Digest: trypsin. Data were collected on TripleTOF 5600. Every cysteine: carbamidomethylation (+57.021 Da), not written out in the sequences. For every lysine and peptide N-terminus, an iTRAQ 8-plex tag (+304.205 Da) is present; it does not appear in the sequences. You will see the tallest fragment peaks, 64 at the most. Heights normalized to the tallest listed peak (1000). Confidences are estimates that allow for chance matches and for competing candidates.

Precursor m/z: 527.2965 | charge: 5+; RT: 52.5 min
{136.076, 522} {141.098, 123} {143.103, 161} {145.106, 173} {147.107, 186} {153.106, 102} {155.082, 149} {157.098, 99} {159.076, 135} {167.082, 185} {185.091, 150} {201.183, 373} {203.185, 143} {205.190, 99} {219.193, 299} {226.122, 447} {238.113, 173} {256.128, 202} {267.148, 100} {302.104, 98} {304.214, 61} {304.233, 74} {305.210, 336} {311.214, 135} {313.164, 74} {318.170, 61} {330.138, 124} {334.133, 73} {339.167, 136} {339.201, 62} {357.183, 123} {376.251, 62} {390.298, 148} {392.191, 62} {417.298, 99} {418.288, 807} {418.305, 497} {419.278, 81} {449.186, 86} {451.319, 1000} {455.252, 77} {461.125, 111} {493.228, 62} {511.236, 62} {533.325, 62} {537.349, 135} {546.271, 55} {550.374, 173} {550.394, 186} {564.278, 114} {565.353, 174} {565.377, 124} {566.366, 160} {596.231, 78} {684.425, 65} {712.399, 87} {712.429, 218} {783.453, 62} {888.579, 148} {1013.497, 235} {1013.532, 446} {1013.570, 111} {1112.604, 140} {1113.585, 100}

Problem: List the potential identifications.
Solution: IFFAN(deam)DVYLPSATPGALVK, 95%

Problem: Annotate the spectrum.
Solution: 136.076 immonium Y, 226.122 internal-PGA, 256.128 internal-PSA, 302.104 internal-AN(deam)D, 305.210 intact tag, 339.201 internal-PGAL, 357.183 internal-PSAT, 390.298 a1, 418.305 b1, 451.319 y1, 537.349 a2, 550.394 y2, 565.353 y9-H2O(2+), 565.377 b2, 684.425 a3, 712.429 b3, 783.453 b4, 888.579 y6, 1013.532 b6, 1112.604 b7

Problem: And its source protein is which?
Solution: Lipoxygenase (Ahy_A09g045487, A0A445BMH5), residues 172 to 190 (not unique: other genes encoding it, 3).

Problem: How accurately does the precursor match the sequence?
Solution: Theoretical m/z = 527.3027, thus error = -11.8 ppm.

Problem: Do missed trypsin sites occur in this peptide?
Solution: The peptide contains none.

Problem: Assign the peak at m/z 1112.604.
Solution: The identity of the m/z 1112.604 peak is b7: the first 7 residues (IFFANDV), charge 1+.